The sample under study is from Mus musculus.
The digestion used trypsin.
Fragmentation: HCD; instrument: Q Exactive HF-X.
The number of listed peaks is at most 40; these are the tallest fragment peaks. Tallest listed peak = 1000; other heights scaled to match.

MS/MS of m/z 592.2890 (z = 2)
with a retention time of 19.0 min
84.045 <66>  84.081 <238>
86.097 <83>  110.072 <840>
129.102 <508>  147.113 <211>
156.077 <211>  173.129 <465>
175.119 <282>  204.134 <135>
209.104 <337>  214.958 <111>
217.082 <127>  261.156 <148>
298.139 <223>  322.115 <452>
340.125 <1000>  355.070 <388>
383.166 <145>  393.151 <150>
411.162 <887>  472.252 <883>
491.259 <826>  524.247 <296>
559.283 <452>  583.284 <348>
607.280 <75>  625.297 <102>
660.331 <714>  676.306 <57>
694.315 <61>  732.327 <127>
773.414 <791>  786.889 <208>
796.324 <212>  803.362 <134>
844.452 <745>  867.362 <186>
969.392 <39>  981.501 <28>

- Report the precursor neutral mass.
  That works out to 1182.563 Da: (m/z − 1.00728) × 2.

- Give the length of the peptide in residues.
  13 residues long.

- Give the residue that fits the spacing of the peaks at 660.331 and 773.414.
  Peak-to-peak difference 113.083; matches leucine or isoleucine (L/I), residue mass 113.084.

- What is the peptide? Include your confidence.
  SDHALTSPGGGGK, probability 99%

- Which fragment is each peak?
  340.125  b(3)
411.162  b(4)
472.252  y(6)
110.072  Imm-H
491.259  y(11)++
773.414  y(9)
844.452  y(10)
660.331  y(8)
129.102  y(1)-H2O
322.115  b(3)-H2O
559.283  y(7)
583.284  p-H2O++
209.104  internal HA
524.247  b(5)
84.081  Imm-K-NH3
147.113  y(1)
393.151  b(4)-H2O
261.156  y(3)
383.166  a(4)
204.134  y(2)
625.297  b(6)
86.097  Imm-L/I
607.280  b(6)-H2O
694.315  b(7)-H2O

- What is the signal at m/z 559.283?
  m/z 559.283 is assigned as y(7), that is, the last 7 residues (SPGGGGK), charge 1+.

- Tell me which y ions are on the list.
  y1, y2, y3, y6, y7, y8, y9, y10 and y11.